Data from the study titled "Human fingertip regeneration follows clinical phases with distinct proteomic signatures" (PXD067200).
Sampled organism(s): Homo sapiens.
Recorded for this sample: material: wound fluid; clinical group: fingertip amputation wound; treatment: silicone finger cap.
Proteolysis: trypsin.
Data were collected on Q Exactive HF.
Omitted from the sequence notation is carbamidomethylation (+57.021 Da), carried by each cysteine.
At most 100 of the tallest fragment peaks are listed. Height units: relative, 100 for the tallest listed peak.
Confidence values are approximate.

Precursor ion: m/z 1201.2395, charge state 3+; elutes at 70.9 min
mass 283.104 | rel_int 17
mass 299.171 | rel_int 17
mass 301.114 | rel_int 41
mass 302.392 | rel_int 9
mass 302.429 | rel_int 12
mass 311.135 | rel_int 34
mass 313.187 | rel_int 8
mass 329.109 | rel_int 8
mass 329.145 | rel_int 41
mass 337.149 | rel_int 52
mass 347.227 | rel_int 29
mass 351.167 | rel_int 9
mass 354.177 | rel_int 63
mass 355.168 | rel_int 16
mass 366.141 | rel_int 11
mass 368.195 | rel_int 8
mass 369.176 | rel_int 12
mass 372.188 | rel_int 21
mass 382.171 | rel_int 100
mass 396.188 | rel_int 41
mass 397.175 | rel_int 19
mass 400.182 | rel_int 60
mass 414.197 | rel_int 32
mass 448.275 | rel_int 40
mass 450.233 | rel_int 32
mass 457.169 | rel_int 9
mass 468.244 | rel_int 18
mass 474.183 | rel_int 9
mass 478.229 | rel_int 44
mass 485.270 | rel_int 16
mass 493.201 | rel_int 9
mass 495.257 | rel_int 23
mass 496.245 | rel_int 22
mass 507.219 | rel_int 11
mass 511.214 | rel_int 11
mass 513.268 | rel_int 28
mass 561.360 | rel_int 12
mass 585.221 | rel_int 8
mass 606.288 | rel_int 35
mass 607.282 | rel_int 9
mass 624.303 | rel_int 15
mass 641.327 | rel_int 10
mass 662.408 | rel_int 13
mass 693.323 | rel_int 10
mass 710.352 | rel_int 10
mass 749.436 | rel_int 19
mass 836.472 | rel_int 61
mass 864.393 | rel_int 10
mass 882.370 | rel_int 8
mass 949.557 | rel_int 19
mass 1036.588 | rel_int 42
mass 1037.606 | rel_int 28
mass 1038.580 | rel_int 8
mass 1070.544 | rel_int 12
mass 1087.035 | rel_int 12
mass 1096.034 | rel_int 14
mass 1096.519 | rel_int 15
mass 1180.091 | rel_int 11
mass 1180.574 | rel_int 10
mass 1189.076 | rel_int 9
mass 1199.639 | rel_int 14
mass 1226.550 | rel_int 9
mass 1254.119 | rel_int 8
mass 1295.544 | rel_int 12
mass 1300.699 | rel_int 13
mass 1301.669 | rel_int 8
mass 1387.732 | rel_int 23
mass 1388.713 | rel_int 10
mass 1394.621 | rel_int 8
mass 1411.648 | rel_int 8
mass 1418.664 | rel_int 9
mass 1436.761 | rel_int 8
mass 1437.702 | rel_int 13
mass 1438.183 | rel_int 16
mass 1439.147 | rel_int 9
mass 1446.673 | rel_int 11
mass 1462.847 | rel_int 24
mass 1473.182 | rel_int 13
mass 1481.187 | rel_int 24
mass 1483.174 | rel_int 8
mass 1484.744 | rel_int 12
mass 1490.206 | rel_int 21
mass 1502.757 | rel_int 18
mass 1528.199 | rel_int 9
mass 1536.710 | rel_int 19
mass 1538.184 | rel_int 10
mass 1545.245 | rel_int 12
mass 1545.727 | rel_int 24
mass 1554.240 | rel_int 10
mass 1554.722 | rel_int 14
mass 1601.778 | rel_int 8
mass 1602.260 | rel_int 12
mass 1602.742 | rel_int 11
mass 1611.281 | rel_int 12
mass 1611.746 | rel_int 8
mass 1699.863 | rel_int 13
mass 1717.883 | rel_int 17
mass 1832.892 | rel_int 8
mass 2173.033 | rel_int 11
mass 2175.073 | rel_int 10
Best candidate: VDNALQS[Dehydrated]GNSQESVTEQDSKDSTYSLSSTLTLSK, 0.85
PTMs: dehydration on S7
Calculated mass: 3600.6915 Da
Bonds covered: 22 of 33
Fragment matches:
382.171 b4-H2O
836.472 y8
400.182 b4
1036.588 y10
301.114 DNA internal
329.145 b3
448.275 y4
311.135 b3-H2O
414.197 DNAL internal
347.227 y3
513.268 b5
1481.187 y28^2+
495.257 b5-H2O
1387.732 y13
496.245 b5-NH3
372.188 a4
949.557 y9
749.436 y7
1536.710 y29-NH3^2+
1502.757 y14
1717.883 y16
299.171 NAL internal
485.270 a5
1438.183 y27-NH3^2+
624.303 b6-NH3
1096.519 b11
1199.639 y11
1096.034 y20^2+
1699.863 y16-H2O
1437.702 y27-H2O^2+
1300.699 y12
662.408 y6
1545.245 y29^2+
1087.035 y20-H2O^2+
1295.544 b13-NH3
1484.744 y14-H2O
561.360 y5
2173.033 y20-H2O
1180.091 y22-H2O^2+
1446.673 y27^2+
693.323 b7-NH3
1180.574 y22-NH3^2+
641.327 b6
710.352 b7
864.393 b9-NH3
474.183 TEQD internal
1189.076 y22^2+
1394.621 b14-NH3
1832.892 y17
1411.648 b14
313.187 ALQ internal
1601.778 y30^2+
368.195 LQS[Dehydrated]G internal